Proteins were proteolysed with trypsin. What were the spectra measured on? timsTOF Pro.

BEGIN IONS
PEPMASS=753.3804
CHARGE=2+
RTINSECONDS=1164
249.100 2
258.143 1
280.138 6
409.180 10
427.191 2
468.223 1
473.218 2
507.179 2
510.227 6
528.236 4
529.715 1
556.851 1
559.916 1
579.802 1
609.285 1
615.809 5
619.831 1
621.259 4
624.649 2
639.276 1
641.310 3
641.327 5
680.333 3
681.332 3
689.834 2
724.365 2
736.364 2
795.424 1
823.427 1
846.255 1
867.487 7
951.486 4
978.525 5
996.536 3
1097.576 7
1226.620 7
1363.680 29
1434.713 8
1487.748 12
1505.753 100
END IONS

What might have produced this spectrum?
AAHETEIILDHEK [secure, 99%]

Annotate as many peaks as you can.
prec at 1505.753, y11 at 1363.680, b4 at 409.180, y12 at 1434.713, y7 at 867.487, y10 at 1226.620, y9 at 1097.576, b3 at 280.138, b5 at 510.227, y5 at 641.327, b11²⁺ at 615.809, b9 at 978.525, y4 at 528.236, b6-H2O at 621.259, y8 at 996.536, b12²⁺ at 680.333, y2-H2O at 258.143, b6 at 639.276

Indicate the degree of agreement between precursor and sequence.
Calc. m/z 753.3834, error -3.9 ppm.

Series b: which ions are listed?
b3, b4, b5, b6, b9, b11 and b12.

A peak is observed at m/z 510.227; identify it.
Peak m/z 510.227 -> b5: the first 5 residues (AAHET), charge 1+.

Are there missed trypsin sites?
Count: 0.